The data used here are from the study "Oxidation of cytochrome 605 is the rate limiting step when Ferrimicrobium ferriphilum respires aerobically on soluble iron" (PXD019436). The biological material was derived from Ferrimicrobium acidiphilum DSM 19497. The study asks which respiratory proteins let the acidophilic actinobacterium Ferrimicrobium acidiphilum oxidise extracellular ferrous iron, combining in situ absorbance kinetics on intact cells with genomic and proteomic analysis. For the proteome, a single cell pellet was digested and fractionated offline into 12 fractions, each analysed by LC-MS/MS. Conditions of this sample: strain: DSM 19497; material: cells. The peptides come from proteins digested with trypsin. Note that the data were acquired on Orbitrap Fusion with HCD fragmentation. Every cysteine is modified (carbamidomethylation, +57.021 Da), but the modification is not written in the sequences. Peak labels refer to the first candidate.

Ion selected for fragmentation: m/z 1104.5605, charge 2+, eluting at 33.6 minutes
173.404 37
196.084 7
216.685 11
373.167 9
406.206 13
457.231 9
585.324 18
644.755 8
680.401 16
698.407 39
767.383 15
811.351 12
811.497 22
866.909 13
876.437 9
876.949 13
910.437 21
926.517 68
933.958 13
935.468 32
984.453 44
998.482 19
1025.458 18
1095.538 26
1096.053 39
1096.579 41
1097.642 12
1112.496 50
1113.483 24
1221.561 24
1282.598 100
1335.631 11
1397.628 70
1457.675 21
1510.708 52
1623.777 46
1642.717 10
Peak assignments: 406.206: y4; 910.437: y8; 1025.458: y9 +D; 1112.496: y10 +S; 1282.598: y12 +GI; 1397.628: y13 +D; 1510.708: y14 +I; 1623.777: y15 +L; 876.437: y16++ +K; 933.958: y17++ +D; 998.482: y18++ +E; 457.231: b4; 585.324: b5 +K; 698.407: b6 +L; 811.497: b7 +I; 926.517: b8 +D; 680.401: b6-H2O; 1095.538: p-H2O++; 1096.053: p-NH3++
Sequence: LVEDKLIDGISDVQNYSSGR, probability 99%
Modifications: none | Molecular formula: C94H154N26O35 | Explained intensity: 65% | Bond coverage: 11 of 19 | Protein match: DNA topoisomerase (ATP-hydrolyzing) (gyrA, A0A0D8FTI6) | Residues: 284-303 | Order not fixed by the main ion series: L1-V2, G9-I10, V13-Y16, S17-R20